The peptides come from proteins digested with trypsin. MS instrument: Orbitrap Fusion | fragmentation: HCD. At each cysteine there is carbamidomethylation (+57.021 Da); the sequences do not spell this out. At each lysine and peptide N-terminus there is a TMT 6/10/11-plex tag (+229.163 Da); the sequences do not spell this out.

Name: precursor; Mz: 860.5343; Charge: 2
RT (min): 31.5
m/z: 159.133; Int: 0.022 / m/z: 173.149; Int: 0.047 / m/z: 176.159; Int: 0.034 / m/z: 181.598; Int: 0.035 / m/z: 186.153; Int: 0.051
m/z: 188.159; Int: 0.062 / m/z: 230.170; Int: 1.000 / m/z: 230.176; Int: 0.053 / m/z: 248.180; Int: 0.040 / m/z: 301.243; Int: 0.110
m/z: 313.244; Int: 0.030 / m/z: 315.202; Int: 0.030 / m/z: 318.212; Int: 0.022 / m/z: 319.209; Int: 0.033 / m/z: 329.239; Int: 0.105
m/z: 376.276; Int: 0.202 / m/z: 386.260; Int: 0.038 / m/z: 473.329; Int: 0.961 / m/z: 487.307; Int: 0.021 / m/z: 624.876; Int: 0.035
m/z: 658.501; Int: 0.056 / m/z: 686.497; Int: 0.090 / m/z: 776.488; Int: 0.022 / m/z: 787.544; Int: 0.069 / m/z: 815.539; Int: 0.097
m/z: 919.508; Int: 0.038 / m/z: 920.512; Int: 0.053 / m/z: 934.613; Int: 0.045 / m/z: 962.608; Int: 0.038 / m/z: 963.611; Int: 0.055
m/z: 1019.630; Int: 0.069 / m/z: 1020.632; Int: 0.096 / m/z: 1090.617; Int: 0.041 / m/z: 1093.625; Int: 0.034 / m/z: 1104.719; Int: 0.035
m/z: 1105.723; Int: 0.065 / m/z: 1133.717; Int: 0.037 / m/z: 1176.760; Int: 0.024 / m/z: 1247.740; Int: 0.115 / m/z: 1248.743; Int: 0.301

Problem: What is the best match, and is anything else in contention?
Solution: VKEFGIDPK
ID confidence: 99%

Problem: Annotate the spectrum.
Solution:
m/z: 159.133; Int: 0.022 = ? / m/z: 173.149; Int: 0.047 = ? / m/z: 176.159; Int: 0.034 = ? / m/z: 181.598; Int: 0.035 = ? / m/z: 186.153; Int: 0.051 = ?
m/z: 188.159; Int: 0.062 = ? / m/z: 230.170; Int: 1.000 = intact tag / m/z: 230.176; Int: 0.053 = ? / m/z: 248.180; Int: 0.040 = ? / m/z: 301.243; Int: 0.110 = a1
m/z: 313.244; Int: 0.030 = ? / m/z: 315.202; Int: 0.030 = ? / m/z: 318.212; Int: 0.022 = ? / m/z: 319.209; Int: 0.033 = ? / m/z: 329.239; Int: 0.105 = b1
m/z: 376.276; Int: 0.202 = y1 / m/z: 386.260; Int: 0.038 = ? / m/z: 473.329; Int: 0.961 = y2 / m/z: 487.307; Int: 0.021 = internal KE / m/z: 624.876; Int: 0.035 = ?
m/z: 658.501; Int: 0.056 = a2 / m/z: 686.497; Int: 0.090 = b2 / m/z: 776.488; Int: 0.022 = ? / m/z: 787.544; Int: 0.069 = a3 / m/z: 815.539; Int: 0.097 = b3
m/z: 919.508; Int: 0.038 = ? / m/z: 920.512; Int: 0.053 = ? / m/z: 934.613; Int: 0.045 = a4 / m/z: 962.608; Int: 0.038 = b4 / m/z: 963.611; Int: 0.055 = ?
m/z: 1019.630; Int: 0.069 = b5 / m/z: 1020.632; Int: 0.096 = ? / m/z: 1090.617; Int: 0.041 = ? / m/z: 1093.625; Int: 0.034 = ? / m/z: 1104.719; Int: 0.035 = ?
m/z: 1105.723; Int: 0.065 = ? / m/z: 1133.717; Int: 0.037 = ? / m/z: 1176.760; Int: 0.024 = ? / m/z: 1247.740; Int: 0.115 = b7 / m/z: 1248.743; Int: 0.301 = ?

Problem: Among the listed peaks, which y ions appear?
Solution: y1 and y2.